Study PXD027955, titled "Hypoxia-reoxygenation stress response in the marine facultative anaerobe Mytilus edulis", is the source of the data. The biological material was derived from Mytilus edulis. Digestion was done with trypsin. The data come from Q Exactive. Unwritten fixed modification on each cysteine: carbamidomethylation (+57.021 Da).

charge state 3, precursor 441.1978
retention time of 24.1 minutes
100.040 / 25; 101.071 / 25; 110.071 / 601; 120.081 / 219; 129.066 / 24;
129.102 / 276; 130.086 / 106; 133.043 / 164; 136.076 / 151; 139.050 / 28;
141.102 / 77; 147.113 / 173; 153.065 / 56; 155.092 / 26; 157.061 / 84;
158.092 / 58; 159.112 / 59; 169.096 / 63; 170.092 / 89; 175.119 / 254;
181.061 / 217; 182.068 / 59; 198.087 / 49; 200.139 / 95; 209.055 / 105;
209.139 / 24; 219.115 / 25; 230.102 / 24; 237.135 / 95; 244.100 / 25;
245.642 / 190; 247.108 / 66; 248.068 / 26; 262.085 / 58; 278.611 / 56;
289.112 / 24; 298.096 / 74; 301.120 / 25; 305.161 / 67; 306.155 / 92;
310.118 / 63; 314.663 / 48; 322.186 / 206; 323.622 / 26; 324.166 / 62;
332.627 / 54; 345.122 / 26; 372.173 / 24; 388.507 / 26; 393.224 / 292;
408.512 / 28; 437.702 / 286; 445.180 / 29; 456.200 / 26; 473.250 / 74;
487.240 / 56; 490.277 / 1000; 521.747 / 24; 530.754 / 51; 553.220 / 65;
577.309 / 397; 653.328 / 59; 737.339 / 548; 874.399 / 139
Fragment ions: 110.071 (H immonium) | 120.081 (F immonium) | 133.043 (C(cam) immonium) | 141.102 (internal-PA-CO) | 158.092 (y1-NH3) | 169.096 (internal-PA) | 175.119 (y1) | 198.087 (b2-CH4SO) | 209.139 (internal-VH-CO) | 219.115 (internal-AF) | 237.135 (internal-VH) | 245.642 (y4++) | 248.068 (internal-CS) | 262.085 (b2) | 298.096 (internal-HC) | 305.161 (y2-NH3) | 306.155 (internal-SVH-H2O) | 322.186 (y2) | 324.166 (internal-SVH) | 345.122 (internal-CSP) | 393.224 (y3) | 437.702 (y7++) | 473.250 (y4-NH3) | 487.240 (y8++) | 490.277 (y4) | 521.747 (y9-H2O++) | 530.754 (y9++) | 577.309 (y5) | 737.339 (y6) | 874.399 (y7)
Best hit: NM(ox)SVHCSPAFR
Match confidence: confident
Precursor error: +0.9 ppm
Matched intensity: 70%
Bond coverage: 9 of 10
Protein match: Small ribosomal subunit protein uS17 (MEDL_13170, A0A8S3QVD1)
Neutral mass: 1320.572 Da
Residues the ladder does not order: N1-M2